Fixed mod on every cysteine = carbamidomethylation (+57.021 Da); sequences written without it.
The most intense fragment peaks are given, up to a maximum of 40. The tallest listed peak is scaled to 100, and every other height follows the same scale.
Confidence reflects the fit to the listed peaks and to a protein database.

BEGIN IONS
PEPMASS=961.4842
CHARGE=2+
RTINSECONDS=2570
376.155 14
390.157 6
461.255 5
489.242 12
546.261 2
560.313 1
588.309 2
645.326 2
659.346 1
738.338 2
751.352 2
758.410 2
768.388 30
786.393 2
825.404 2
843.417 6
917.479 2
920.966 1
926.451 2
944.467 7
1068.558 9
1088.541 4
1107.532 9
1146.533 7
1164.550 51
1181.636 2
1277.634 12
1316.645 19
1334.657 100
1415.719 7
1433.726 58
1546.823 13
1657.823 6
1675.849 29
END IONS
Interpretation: VM(ox)ELVGLGYTGW(ox)FVYR, likely
Measured neutral mass: 1920.954 Da
Annotated peaks:
786.393 → y5
843.417 → y6
944.467 → y7
1107.532 → y8
1164.550 → y9
1277.634 → y10
1334.657 → y11
1433.726 → y12
1546.823 → y13
1675.849 → y14
376.155 → b3
489.242 → b4
588.309 → b5
645.326 → b6
758.410 → b7
926.451 → y7-H2O
1146.533 → y9-H2O
1316.645 → y11-H2O
1415.719 → y12-H2O
1657.823 → y14-H2O
560.313 → a5

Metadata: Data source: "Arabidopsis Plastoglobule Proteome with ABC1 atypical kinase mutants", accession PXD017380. The sample was sourced from Arabidopsis thaliana. Conditions of this sample: strain: Col-0; time: 2.5 weeks growth; medium: soil, 16 hour photoperiod. Digestion of the proteins employed trypsin. Instrument: Q Exactive.